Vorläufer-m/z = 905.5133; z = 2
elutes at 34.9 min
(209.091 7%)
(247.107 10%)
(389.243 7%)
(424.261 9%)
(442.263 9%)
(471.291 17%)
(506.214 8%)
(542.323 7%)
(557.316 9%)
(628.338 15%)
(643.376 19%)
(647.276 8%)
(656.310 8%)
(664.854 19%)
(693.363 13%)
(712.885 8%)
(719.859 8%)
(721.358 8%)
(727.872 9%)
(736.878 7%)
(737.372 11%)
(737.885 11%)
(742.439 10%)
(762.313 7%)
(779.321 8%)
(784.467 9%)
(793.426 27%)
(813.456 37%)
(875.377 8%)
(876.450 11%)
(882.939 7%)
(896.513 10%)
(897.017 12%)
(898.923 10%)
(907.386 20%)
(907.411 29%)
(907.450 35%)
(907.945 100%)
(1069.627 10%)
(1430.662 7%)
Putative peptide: ALKEGEIDVLVTAPINK [99%]
PTMs: none | Formula: C81H140N20O26 | Theoretical neutral mass: 1809.0248 Da | Precursor error: -7.0 ppm | Bond coverage: 8 of 16 | Observed mass: 1809.012 Da
Explained peaks: 813.456 (y15 2+); 643.376 (y6); 471.291 (y4); 628.338 (b6); 897.017 (p-NH3 2+); 1069.627 (y10); 896.513 (p-H2O 2+); 742.439 (y7); 442.263 (b4); 424.261 (b4-H2O); 542.323 (y5)

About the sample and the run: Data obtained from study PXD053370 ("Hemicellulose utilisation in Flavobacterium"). Species of origin: Flavobacterium sp. F52. The sample: material: whole cells; medium: minimal A medium with glucose. The protease here was trypsin. The instrument was Orbitrap Fusion.